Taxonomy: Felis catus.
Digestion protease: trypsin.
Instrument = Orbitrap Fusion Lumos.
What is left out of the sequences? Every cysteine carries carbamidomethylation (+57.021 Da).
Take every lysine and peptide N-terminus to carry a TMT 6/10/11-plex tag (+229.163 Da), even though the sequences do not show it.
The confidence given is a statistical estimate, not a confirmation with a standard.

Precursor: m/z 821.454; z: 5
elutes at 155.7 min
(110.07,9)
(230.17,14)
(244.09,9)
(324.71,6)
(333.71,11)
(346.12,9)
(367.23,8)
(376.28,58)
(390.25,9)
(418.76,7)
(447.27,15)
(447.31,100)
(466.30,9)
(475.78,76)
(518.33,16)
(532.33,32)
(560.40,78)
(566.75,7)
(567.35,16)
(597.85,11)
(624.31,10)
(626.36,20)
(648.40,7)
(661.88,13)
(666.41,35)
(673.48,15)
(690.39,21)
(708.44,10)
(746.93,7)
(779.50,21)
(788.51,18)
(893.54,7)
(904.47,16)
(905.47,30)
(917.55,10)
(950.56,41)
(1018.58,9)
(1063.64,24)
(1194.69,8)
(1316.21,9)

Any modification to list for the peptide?
The answer is no.

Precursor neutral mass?
Applying (m/z − 1.00728) × 5 yields 4102.234 Da.

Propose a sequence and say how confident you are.
1) HVTVIGGGLMGAGIAQVAAATGHTVMLVDQTEDILAK, near certain

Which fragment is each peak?
447.31 y2, 560.40 y3, 475.78 b8^2+, 376.28 y1, 950.56 b8, 666.41 b4, 532.33 b9^2+, 1063.64 b9, 779.50 b5, 690.39 b13^2+, 626.36 b11^2+, 788.51 y5, 567.35 b3, 447.27 b7^2+, 673.48 y4, 230.17 whole tag, 661.88 b12^2+, 333.71 b4^2+, 597.85 b10^2+, 917.55 y6, 346.12 internal TED, 110.07 immonium H, 466.30 b2, 244.09 internal DQ, 390.25 b5^2+, 1194.69 b10, 367.23 b1, 746.93 b14^2+, 893.54 b7, 648.40 b4-18, 418.76 b6^2+, 324.71 b4-18^2+

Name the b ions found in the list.
b1, b2, b3, b4, b5, b6, b7, b8, b9, b10, b11, b12, b13 and b14.

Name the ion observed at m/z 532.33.
Peak at m/z 532.33, assigned b9^2+: the first 9 residues (HVTVIGGGL), charge 2+.

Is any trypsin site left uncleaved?
It has none.

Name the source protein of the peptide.
3-hydroxyacyl-CoA dehydrogenase (HADH, A0ABI7YC58), residues 29 to 65.